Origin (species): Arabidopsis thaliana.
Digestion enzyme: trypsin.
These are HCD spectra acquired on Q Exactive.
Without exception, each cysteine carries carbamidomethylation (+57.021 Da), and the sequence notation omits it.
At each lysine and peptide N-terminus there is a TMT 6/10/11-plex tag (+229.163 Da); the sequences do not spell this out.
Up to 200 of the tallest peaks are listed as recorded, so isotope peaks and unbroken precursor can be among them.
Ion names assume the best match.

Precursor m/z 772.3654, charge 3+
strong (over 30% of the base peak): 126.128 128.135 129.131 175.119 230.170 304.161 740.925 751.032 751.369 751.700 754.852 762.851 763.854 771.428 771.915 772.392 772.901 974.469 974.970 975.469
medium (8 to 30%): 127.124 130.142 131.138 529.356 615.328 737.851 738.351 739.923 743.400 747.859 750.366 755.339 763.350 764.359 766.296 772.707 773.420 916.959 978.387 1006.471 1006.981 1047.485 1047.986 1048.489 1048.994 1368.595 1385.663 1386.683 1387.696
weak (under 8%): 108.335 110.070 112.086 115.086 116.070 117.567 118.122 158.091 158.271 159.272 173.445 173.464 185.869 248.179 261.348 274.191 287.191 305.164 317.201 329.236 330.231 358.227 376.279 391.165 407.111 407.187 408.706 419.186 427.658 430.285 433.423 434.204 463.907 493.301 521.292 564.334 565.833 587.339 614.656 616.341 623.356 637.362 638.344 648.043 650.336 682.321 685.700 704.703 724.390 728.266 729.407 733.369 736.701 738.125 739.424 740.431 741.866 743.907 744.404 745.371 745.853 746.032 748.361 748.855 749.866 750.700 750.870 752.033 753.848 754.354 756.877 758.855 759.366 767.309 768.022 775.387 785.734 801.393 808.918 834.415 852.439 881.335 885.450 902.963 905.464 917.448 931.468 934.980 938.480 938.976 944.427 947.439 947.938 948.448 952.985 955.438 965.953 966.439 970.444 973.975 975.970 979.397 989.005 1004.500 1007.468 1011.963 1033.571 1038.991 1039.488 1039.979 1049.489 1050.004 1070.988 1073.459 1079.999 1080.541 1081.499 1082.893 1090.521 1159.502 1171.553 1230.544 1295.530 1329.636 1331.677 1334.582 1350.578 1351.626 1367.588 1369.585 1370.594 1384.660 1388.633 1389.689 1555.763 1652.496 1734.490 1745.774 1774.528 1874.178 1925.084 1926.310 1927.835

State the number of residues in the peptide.
Residues: 17.

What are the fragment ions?
| m/z | ion |
|---|---|
| 175.119 | y1+ |
| 304.161 | y2+ |
| 419.186 | y3+ |
| 766.296 | y6+ |
| 881.335 | y7+ |
| 978.387 | y8+ |
| 358.227 | b1+ |
| 521.292 | b2+ |
| 650.336 | b3+ |
| 775.387 | b11++ |
| 1006.471 | b15++ |
| 1070.988 | b16++ |
| 158.091 | y1-NH3+ |
| 1230.544 | y10-NH3+ |
| 1329.636 | y11-NH3+ |
| 970.444 | y16-H2O++ |
| 733.369 | b4-H2O+ |
| 834.415 | b5-CH4SO+ |
| 330.231 | a1+ |
| 493.301 | a2+ |
| 751.032 | precursor-CH4SO+++ |
| 112.086 | Imm-R-NH3 |
| 230.170 | intact tag |
| 126.128 | reporter ion |
| 127.124 | reporter ion |
| 128.135 | reporter ion |
| 129.131 | reporter ion |
| 130.142 | reporter ion |
| 131.138 | reporter ion |
| 305.164 | y2+ 13C |
| 751.369 | precursor-CH4SO+++ 13C |
| 751.700 | precursor-CH4SO+++ 13C2 |
| 752.033 | precursor-CH4SO+++ 13C3 |
| 979.397 | y8+ 13C |
| 1006.981 | b15++ 13C |

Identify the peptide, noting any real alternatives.
QYETM(ox)AVLRPDMSEDER 99%

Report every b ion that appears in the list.
b1, b2, b3, b11, b15 and b16.

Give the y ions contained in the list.
y1, y2, y3, y6, y7 and y8.

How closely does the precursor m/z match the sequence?
The error is -1.2 ppm, given a calculated m/z of 772.3664.

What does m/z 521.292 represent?
m/z 521.292 is b2+: the first 2 residues (QY), charge 1+.